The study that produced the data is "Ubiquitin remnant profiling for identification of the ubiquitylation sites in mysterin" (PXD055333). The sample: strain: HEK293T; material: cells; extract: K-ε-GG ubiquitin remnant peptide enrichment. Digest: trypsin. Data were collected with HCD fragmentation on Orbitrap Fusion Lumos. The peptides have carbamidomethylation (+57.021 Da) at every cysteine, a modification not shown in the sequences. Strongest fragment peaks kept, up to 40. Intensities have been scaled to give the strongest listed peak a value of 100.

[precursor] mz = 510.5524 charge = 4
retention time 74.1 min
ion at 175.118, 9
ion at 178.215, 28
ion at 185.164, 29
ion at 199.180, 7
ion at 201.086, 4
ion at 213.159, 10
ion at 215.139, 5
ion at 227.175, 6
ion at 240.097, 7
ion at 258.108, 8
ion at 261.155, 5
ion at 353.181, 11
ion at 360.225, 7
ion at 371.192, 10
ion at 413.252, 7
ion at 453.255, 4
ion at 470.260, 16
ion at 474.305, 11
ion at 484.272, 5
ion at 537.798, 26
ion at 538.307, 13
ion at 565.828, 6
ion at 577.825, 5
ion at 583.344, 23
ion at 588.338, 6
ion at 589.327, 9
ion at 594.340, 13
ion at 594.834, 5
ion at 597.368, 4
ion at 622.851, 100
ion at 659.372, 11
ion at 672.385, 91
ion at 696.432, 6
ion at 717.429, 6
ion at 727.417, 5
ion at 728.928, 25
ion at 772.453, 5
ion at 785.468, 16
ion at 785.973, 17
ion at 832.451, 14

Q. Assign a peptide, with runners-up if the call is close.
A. VIEQLLVGLK(+114.04)DKDTVVR
Match confidence: near certain

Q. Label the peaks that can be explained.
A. 175.118 (y1+); 185.164 (a2+); 199.180 (internal LL-CO); 213.159 (b2+); 227.175 (internal LL); 240.097 (internal EQ-H2O); 258.108 (internal EQ); 353.181 (internal IEQ-H2O); 371.192 (internal IEQ); 413.252 (internal GLK(+114.04)); 470.260 (b4+); 474.305 (y4+); 537.798 (y8++); 583.344 (b5+); 589.327 (y5+); 594.340 (y9++); 622.851 (y10++); 672.385 (y11++); 696.432 (b6+); 717.429 (y6+); 728.928 (y12++); 785.468 (y13++); 785.973 (y13++ 13C); 832.451 (y7+)

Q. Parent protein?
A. Tubulin-specific chaperone D (TBCD, Q9BTW9), residues 361 to 377.

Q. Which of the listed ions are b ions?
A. b2, b4, b5 and b6.

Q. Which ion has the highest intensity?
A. m/z 622.851 is y10++: the last 10 residues (GLKDKDTVVR), charge 2+.

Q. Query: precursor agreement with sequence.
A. Theoretical m/z = 510.5519, thus error = +0.9 ppm.